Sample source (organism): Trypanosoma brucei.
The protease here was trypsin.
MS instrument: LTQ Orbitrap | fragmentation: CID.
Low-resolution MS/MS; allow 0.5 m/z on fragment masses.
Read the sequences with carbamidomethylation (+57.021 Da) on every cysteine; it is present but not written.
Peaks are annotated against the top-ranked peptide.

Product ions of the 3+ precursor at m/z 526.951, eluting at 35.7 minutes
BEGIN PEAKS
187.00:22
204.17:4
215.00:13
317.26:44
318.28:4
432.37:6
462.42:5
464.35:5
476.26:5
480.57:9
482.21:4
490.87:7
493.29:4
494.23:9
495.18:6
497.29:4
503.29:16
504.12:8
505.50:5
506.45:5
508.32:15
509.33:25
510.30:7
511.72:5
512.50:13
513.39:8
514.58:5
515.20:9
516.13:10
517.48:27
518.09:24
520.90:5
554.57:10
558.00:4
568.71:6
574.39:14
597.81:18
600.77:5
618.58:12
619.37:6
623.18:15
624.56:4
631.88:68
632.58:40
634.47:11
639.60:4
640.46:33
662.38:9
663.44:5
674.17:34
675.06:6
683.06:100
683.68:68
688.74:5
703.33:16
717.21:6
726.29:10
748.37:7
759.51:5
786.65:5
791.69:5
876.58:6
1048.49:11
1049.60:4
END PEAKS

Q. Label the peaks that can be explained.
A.
y2	204.17
b2	215.00
y3	317.26
y4	432.37
y9^2	480.57
b8-H2O^2	494.23
y5	503.29
y10^2	554.57
y6 or b10^2	574.39
y11^2	618.58
b11^2	631.88
y12^2	683.06
y7	703.33
b6	748.37
b7	876.58

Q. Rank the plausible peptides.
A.
- TIEKFEKEAADIGK - confident, 99%

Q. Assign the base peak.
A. You are looking at y12^2 at m/z 683.06, which corresponds to the last 12 residues (EKFEKEAADIGK), charge 2+.

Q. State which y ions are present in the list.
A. y2, y3, y4, y5, y7, y9, y10, y11 and y12.